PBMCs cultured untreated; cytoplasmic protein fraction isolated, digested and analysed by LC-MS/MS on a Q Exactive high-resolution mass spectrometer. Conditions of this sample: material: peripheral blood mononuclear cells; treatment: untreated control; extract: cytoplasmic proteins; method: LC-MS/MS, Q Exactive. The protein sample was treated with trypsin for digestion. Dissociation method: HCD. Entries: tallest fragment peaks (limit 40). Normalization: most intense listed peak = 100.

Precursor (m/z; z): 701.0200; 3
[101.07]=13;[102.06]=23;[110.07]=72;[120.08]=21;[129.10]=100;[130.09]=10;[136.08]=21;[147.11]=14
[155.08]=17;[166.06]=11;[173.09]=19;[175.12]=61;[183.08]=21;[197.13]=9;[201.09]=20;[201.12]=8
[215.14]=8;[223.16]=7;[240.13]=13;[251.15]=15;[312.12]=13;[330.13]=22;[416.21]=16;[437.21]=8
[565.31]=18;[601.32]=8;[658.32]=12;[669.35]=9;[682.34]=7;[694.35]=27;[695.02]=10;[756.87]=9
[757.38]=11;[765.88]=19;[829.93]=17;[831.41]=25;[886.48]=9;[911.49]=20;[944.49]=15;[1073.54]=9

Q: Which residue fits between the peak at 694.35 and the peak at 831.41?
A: The gap is 137.06, which matches histidine (H), residue mass 137.06.

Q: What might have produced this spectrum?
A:
* EAELKEAEKELHEKFDR | 0.90

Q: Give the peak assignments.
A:
175.12	y1
437.21	y3
565.31	y4
694.35	y5
831.41	y6
416.21	y6²⁺
944.49	y7
1073.54	y8
601.32	y9²⁺
765.88	y12²⁺
829.93	y13²⁺
886.48	y14²⁺
201.09	b2
330.13	b3
756.87	y12-H2O²⁺
183.08	b2-H2O
312.12	b3-H2O
682.34	b6-H2O
102.06	a1
173.09	a2
695.02	prec-H2O³⁺
223.16	int(LH-CO)
251.15	int(LH)
110.07	imm H
120.08	imm F
757.38	y12-H2O²⁺+i

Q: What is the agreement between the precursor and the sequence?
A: Calculated m/z: 701.0235; error: -5.0 ppm.